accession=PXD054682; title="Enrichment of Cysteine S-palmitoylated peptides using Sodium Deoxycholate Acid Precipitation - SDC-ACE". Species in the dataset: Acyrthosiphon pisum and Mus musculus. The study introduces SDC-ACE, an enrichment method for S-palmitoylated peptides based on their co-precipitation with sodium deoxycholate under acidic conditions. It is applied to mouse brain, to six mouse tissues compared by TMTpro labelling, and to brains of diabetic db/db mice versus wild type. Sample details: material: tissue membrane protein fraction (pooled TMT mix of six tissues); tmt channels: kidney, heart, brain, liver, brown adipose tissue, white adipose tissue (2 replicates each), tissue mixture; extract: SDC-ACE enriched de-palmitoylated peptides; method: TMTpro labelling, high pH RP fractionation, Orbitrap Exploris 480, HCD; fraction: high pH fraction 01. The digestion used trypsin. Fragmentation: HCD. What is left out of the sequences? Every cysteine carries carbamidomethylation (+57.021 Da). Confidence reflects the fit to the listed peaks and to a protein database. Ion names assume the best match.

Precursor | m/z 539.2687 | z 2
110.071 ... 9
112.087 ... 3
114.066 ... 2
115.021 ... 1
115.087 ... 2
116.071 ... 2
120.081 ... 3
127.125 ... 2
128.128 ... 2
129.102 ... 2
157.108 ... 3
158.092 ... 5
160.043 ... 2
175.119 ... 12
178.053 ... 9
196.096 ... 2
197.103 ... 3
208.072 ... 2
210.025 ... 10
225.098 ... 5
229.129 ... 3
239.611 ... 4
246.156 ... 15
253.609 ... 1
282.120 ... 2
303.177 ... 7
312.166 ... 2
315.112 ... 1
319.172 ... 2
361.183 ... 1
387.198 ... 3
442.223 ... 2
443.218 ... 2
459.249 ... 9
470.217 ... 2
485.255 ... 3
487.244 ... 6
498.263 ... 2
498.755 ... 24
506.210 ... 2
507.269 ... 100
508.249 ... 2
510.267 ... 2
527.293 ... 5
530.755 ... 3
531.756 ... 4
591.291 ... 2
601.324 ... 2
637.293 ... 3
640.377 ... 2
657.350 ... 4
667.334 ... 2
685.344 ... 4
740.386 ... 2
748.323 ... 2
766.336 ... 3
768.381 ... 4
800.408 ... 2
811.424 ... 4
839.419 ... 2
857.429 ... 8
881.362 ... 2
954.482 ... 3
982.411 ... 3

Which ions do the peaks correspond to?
[(175.119, "y1"), (246.156, "y2"), (591.291, "y5"), (487.244, "b4"), (685.344, "b6"), (157.108, "y1-H2O"), (158.092, "y1-NH3"), (229.129, "y2-NH3"), (527.293, "y5-CH4SO"), (640.377, "y6-CH4SO"), (800.408, "y7-CH4SO"), (857.429, "y8-CH4SO"), (197.103, "b2-NH3"), (470.217, "b4-NH3"), (667.334, "b6-H2O"), (768.381, "b7-CH4SO"), (839.419, "b8-CH4SO"), (459.249, "a4"), (657.350, "a6"), (507.269, "parent-CH4SO 2+"), (530.755, "parent-NH3 2+"), (112.087, "Imm-R-NH3")]

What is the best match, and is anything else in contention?
#1 RGCIPTM(ox)AR	98%

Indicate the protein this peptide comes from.
Mitochondrial 2-oxoglutarate/malate carrier protein (Slc25a11, Q9CR62, Mus musculus), residues 182 to 190.

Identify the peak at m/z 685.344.
Ion: b6. m/z: 685.344. Corresponds to the first 6 residues (RGCIPT), charge 1+.

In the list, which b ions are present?
b4 and b6.